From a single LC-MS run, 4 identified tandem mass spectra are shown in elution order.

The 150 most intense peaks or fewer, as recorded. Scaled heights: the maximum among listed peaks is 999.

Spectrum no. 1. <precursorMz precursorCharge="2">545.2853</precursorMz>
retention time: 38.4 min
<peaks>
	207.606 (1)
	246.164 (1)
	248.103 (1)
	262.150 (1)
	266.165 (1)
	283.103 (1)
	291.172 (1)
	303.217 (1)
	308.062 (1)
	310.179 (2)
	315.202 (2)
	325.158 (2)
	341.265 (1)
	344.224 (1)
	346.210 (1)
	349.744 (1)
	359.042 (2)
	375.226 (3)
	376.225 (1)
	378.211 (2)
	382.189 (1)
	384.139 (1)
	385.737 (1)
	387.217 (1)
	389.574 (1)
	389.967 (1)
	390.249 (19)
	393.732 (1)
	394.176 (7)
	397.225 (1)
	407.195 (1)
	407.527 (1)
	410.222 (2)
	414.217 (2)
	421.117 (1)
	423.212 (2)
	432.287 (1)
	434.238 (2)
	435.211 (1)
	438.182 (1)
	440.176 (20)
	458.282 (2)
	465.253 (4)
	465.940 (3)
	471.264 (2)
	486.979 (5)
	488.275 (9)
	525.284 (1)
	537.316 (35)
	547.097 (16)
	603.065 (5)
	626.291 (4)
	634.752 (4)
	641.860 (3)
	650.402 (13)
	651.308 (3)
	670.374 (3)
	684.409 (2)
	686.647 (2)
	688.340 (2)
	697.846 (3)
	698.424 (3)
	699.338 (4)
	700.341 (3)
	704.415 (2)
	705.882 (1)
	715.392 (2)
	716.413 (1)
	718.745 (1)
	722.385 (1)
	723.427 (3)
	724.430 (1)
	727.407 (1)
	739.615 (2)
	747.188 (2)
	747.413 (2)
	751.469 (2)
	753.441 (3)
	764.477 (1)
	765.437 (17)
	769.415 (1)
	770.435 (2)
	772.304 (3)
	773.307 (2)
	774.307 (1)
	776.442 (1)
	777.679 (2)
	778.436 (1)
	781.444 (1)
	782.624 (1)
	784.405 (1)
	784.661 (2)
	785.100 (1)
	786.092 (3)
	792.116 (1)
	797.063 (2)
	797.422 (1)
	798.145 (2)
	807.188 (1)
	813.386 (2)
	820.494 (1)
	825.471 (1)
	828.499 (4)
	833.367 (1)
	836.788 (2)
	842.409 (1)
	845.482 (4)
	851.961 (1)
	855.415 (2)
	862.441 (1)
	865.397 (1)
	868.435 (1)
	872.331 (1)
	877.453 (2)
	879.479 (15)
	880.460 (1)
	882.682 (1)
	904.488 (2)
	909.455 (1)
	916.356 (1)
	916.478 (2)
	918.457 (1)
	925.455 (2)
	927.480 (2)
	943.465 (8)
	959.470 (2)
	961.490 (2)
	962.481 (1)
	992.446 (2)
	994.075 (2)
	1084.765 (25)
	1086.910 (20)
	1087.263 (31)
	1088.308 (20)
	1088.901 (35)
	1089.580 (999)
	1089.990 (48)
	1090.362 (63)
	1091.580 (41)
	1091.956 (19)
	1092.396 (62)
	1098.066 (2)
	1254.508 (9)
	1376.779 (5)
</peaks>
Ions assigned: y2 at 303.217 | y3 at 390.249 | y4 at 537.316 | y5 at 650.402 | y6 at 765.437 | y7 at 879.479 | b3 at 325.158 | b4 at 440.176 | b8 at 943.465 | y6-18 at 747.413 | y7-17 at 862.441 | y8-17 at 961.490 | b8-18 at 925.455 | precursor at 1089.580 | y8-17 iso1 at 962.481
Peptide candidates: {"[-17.0265]-QVNDLFSRK": 0.90}

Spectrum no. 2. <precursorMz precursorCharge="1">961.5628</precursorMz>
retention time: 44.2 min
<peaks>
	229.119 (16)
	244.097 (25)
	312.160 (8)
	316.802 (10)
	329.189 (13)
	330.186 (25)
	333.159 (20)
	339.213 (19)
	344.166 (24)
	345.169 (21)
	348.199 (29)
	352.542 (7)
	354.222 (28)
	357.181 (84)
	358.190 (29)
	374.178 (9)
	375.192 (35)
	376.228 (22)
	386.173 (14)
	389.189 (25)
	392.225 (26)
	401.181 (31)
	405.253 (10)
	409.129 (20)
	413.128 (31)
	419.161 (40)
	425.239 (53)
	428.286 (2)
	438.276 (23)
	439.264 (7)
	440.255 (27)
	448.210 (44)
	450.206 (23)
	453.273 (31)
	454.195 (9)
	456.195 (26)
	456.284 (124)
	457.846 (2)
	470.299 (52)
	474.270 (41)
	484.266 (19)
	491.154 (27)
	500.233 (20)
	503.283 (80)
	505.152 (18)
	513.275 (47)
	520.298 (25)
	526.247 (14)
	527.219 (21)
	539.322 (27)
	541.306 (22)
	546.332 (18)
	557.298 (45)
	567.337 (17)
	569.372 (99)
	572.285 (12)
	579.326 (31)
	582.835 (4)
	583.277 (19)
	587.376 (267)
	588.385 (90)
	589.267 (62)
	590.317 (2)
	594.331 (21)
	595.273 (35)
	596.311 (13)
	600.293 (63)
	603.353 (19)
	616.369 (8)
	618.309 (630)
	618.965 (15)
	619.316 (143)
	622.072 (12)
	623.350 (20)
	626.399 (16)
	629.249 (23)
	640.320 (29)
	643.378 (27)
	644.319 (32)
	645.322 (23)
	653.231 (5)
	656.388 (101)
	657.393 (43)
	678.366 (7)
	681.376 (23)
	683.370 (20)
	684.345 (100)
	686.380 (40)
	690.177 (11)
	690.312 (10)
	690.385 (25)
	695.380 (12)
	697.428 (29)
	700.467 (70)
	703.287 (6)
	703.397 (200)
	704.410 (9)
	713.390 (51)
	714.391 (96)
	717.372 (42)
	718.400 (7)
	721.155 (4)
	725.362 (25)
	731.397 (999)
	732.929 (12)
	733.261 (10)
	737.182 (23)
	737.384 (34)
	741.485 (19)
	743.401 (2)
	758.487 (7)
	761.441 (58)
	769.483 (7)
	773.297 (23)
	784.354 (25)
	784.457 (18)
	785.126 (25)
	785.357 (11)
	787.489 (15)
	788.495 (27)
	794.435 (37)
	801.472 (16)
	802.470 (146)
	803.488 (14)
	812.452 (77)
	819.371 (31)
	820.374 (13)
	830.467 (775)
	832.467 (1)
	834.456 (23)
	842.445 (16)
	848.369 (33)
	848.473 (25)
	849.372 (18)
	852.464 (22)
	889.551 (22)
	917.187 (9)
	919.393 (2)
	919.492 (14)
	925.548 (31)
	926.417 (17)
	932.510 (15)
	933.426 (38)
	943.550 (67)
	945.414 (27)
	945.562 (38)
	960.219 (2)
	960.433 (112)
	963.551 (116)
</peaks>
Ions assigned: y5 at 587.376 | y6 at 700.467 | y7 at 787.489 | b4 at 375.192 | b5 at 503.283 | b6 at 618.309 | b7 at 731.397 | b8 at 830.467 | y5-18 at 569.372 | y7-18 at 769.483 | b4-18 at 357.181 | b6-18 at 600.293 | b7-18 at 713.390 | b7-17 at 714.391 | b8-18 at 812.452 | a6 at 590.317 | a7 at 703.397 | a8 at 802.470 | precursor-18 at 943.550 | internal DL at 229.119 | internal KDLV at 456.284 | internal IKDL at 470.299 | b4-18 iso1 at 358.190 | y5 iso1 at 588.385 | b6 iso1 at 619.316 | a7 iso1 at 704.410
Peptide candidates: {"SSSIKDLVL": 0.99}

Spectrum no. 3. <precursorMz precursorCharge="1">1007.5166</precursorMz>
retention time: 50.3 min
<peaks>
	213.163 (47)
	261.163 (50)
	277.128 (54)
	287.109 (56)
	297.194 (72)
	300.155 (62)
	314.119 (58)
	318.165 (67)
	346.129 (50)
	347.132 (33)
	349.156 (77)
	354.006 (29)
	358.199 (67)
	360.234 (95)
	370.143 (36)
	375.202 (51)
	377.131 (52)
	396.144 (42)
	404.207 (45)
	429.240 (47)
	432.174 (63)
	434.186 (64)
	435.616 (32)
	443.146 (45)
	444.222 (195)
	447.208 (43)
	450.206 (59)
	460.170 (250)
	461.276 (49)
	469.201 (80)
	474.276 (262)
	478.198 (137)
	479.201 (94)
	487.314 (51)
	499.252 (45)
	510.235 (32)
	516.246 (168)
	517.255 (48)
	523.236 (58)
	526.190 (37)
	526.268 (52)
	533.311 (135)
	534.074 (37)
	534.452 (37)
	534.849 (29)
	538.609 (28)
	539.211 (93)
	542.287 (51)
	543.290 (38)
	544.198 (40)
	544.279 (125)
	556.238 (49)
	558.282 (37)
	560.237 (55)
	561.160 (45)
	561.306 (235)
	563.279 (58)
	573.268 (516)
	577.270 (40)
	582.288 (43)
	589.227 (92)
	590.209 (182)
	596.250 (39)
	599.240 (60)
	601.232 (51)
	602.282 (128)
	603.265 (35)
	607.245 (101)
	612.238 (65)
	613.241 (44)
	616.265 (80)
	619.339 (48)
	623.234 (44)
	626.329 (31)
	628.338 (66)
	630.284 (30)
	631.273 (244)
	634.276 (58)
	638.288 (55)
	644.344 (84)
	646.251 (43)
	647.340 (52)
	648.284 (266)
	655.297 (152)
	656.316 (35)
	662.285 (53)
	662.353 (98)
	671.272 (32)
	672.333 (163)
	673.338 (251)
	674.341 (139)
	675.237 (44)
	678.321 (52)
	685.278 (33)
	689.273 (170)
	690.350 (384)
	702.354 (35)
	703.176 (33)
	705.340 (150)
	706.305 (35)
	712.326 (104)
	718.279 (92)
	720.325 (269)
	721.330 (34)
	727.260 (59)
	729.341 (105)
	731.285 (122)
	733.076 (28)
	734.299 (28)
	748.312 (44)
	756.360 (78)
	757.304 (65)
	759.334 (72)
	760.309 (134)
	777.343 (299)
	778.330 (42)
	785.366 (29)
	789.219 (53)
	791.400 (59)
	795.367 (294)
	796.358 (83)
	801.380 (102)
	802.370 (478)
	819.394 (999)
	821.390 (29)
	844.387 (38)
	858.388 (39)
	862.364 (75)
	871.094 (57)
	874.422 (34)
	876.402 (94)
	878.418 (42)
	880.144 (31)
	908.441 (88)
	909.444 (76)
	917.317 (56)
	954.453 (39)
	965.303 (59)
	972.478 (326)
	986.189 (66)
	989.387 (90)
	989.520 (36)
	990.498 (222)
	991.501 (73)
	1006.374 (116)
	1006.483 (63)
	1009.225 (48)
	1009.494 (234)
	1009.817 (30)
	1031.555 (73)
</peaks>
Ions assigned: y3 at 318.165 | y4 at 447.208 | y6 at 648.284 | y7 at 795.367 | y8 at 908.441 | b2 at 213.163 | b3 at 360.234 | b4 at 474.276 | b5 at 561.306 | b6 at 690.350 | b7 at 819.394 | b8 at 876.402 | y3-18 at 300.155 | y5-18 at 516.246 | y6-18 at 630.284 | y6-17 at 631.273 | y7-18 at 777.343 | y7-17 at 778.330 | b5-17 at 544.279 | b6-18 at 672.333 | b6-17 at 673.338 | b7-18 at 801.380 | b7-17 at 802.370 | b8-18 at 858.388 | a5 at 533.311 | a6 at 662.353 | a7 at 791.400 | precursor-18 at 989.520 | precursor-17 at 990.498 | internal LF at 261.163 | internal SEE at 346.129 | internal FNS at 349.156 | internal LFN at 375.202 | internal NSEE at 460.170 | internal FNSE at 478.198 | internal FNSE iso1 at 479.201 | y5-18 iso1 at 517.255 | b6-17 iso1 at 674.341 | y7 iso1 at 796.358 | y8 iso1 at 909.444 | precursor-17 iso1 at 991.501
Peptide candidates: {"VLFNSEEGI": 0.99}

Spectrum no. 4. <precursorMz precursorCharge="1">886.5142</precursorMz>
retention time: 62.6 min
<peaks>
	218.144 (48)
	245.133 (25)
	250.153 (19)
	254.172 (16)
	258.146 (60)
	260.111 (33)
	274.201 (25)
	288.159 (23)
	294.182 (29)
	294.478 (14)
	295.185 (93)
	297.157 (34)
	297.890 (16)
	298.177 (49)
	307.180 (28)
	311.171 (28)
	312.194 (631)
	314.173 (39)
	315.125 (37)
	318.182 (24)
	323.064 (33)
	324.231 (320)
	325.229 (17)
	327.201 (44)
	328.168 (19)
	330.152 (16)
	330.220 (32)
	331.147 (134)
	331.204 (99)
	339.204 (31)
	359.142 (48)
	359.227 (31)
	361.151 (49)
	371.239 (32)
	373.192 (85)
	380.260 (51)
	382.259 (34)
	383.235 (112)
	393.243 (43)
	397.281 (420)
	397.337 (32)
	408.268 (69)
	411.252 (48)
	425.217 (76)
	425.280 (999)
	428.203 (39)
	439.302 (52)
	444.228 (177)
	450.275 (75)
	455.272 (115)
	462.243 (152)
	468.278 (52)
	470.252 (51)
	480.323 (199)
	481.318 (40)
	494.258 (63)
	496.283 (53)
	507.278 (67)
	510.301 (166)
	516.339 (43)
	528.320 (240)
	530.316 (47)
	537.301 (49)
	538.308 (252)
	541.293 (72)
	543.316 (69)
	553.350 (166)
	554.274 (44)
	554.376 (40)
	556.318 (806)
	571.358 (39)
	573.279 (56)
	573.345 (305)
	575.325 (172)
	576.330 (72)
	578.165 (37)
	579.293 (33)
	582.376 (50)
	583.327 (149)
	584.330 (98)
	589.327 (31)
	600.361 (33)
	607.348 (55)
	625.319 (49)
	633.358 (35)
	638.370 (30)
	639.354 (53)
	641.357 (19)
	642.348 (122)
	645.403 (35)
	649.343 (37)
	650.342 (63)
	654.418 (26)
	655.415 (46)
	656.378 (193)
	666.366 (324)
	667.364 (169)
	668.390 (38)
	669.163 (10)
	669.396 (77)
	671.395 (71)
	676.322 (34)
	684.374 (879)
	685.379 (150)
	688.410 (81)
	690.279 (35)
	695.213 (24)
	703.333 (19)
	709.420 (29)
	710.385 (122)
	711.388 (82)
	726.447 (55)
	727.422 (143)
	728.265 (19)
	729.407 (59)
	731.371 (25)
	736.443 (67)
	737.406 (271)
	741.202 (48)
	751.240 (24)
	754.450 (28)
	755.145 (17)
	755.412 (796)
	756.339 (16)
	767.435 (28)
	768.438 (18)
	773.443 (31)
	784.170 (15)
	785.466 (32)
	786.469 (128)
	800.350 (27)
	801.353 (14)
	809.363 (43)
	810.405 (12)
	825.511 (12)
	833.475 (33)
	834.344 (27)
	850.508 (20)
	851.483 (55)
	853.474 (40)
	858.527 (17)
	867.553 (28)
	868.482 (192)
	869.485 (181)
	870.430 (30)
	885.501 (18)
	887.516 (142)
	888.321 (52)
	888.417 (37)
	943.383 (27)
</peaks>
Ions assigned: y3 at 331.204 | y4 at 462.243 | y5 at 575.325 | y6 at 688.410 | y7 at 785.466 | b3 at 312.194 | b4 at 425.280 | b5 at 556.318 | b6 at 684.374 | b7 at 755.412 | y4-18 at 444.228 | y6-17 at 671.395 | b5-18 at 538.308 | b6-18 at 666.366 | b7-18 at 737.406 | a4 at 397.281 | a5 at 528.320 | a6 at 656.378 | a7 at 727.422 | internal LM at 245.133 | internal MQ at 260.111 | internal PLL at 324.231 | internal MQA at 331.147 | internal LMQ at 373.192 | internal PLLM at 455.272 | internal PLLMQ at 583.327 | internal PLL iso1 at 325.229 | y5 iso1 at 576.330 | internal PLLMQ iso1 at 584.330 | b6-18 iso1 at 667.364 | b6 iso1 at 685.379
Peptide candidates: {"TPLLMQAL": 0.99}

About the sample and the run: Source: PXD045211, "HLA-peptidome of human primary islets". The specimen is from Homo sapiens. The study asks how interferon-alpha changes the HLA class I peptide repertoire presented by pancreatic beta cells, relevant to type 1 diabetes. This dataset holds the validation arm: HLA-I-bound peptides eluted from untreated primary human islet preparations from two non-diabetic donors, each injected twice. Islets lysed by bead beating in IGEPAL buffer; HLA-I complexes immunoprecipitated with W6/32 beads, peptides acid-eluted, 5 kDa filtered, C18 cleaned; nanoElute Aurora C18 60 min gradient on timsTOF SCP, DDA-PASEF. Sample details: material: pancreatic islets; clinical group: non-diabetic donor; treatment: none (untreated); extract: HLA class I-bound peptides (W6/32 immunoprecipitation). No protease digestion was performed before the peptides were measured. The instrument was timsTOF SCP.